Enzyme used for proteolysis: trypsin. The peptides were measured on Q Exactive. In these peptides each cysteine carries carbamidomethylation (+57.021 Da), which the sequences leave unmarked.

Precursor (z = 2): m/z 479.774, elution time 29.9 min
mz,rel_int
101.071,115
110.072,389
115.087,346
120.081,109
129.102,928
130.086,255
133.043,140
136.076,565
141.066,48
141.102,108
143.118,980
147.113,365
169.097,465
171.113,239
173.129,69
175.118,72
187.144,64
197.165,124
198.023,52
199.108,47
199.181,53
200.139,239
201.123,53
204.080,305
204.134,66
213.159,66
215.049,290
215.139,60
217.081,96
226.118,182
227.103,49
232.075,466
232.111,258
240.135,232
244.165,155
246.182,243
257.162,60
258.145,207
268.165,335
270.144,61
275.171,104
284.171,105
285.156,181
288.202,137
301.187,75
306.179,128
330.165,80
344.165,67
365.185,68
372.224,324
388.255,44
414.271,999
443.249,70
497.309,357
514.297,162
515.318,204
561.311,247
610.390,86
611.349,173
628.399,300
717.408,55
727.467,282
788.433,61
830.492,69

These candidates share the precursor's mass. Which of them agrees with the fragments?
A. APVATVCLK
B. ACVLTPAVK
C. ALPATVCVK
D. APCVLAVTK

Candidate B.

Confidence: 99%
Peaks accounted for: y1-H2O = 129.102; y1-NH3 = 130.086; imm C(cam) = 133.043; y1 = 147.113; a2 = 204.080; b2 = 232.075; y2 = 246.182; int(PAV) = 268.165; int(TPA) = 270.144; y4 = 414.271; y5-H2O = 497.309; y5 = 515.318; y6-H2O = 610.390; y6 = 628.399; y7 = 727.467